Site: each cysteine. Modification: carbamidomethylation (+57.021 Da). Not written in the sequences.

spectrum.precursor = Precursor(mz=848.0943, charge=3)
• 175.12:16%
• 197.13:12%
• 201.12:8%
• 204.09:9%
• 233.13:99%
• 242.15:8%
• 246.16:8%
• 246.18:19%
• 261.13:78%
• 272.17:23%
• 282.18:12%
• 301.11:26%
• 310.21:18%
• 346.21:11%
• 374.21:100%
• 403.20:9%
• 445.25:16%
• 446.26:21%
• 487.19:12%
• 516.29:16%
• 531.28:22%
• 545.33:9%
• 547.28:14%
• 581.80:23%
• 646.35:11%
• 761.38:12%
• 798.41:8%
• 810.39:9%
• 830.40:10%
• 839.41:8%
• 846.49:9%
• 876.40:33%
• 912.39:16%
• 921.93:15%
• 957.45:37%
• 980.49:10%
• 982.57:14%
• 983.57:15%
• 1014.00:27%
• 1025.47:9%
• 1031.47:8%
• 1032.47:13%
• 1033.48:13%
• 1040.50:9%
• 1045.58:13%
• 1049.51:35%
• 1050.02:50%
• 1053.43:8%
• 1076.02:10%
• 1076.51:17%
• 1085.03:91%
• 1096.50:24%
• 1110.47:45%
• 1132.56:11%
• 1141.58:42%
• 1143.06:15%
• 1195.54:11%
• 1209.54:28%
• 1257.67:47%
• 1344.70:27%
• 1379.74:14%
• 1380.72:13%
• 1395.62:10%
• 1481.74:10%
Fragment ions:
ion	m/z
y2 +VK	246.18
y4 +AE	446.26
y5 +V	545.33
y8 +STL	846.49
y10 +AQ	1045.58
y12 +PD	1257.67
y13 +S	1344.70
y14 +H	1481.74
y15^2+ +N	798.41
y17^2+ +SC	921.93
y18^2+ +A	957.45
y19^2+ +I	1014.00
y20^2+ +A	1049.51
y21^2+ +A	1085.03
y22^2+ +I	1141.58
b2 +M(+15.99)L	261.13
b3 +I	374.21
b4 +A	445.25
b5 +A	516.29
y21-NH3^2+	1076.51
y22-H2O^2+	1132.56
b2-CH4SO	197.13
b3-CH4SO	310.21
b20-NH3^2+	1040.50
b21-NH3^2+	1076.02
a2	233.13
a3	346.21
y20^2+ isotope	1050.02
Top candidate: M(+15.99)LIAAIASCNHSPDAQSTLVAEVK
P(correct): 0.99
PTMs: oxidation on M1 | Precursor mass error: +1.7 ppm | Cleavages seen: 15 of 23 | Measured neutral mass: 2541.261 Da | Residues whose order the peaks leave open: M1-L2, S8-C9, P13-D14, A15-Q16, S17-L19, A21-E22, V23-K24

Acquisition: The specimen is from Nasonia vitripennis. Protease used: trypsin. The instrument was Q Exactive HF.